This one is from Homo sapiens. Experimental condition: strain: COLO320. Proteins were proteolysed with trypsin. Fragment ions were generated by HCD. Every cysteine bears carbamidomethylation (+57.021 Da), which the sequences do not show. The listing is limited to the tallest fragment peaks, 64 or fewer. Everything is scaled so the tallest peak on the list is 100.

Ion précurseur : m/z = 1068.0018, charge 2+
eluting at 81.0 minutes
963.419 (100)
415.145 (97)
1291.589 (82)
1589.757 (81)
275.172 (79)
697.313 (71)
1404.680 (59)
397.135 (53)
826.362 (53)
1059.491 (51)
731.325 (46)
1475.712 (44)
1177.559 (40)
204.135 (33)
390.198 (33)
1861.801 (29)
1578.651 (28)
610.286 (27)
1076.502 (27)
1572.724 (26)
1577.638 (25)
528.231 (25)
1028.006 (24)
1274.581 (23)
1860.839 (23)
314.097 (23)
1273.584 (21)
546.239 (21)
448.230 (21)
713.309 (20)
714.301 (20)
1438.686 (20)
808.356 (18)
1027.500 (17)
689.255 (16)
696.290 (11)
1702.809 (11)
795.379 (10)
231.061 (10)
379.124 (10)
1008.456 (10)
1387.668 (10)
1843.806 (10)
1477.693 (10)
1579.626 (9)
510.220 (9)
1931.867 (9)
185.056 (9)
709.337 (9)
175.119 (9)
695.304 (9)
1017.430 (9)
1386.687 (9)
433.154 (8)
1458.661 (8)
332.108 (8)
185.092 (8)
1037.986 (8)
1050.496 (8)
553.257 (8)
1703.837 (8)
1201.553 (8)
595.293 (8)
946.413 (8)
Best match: DDTTLNALNTLHESGYDAGK (prob. 99%)
PTMs: none
Molecular formula: C89H139N25O36
Calculated monoisotopic mass: 2133.9815 Da
Mass error: +3.6 ppm
Bonds covered: 17 of 19
Protein: Arginine-glutamic acid dipeptide repeats protein (RERE, Q9P2R6)
Taxon: Homo sapiens
Residues whose order the peaks leave open: G19-K20
Labelled peaks:
204.135 y2
231.061 b2
275.172 y3
314.097 b3-H2O
332.108 b3
390.198 y4
415.145 b4-H2O
433.154 b4
528.231 b5-H2O
546.239 b5
553.257 y5
610.286 y6
697.313 y7
713.309 b7-H2O
714.301 b7-NH3
731.325 b7
795.379 y15²⁺
808.356 y8-H2O
826.362 y8
963.419 y9
1059.491 b10
1076.502 y10
1177.559 y11
1273.584 y12-H2O
1274.581 y12-NH3
1291.589 y12
1386.687 y13-H2O
1387.668 y13-NH3
1404.680 y13
1438.686 b13
1458.661 y14-NH3
1475.712 y14
1572.724 y15-NH3
1589.757 y15
1702.809 y16
1843.806 b17-NH3
1860.839 b17
1931.867 b18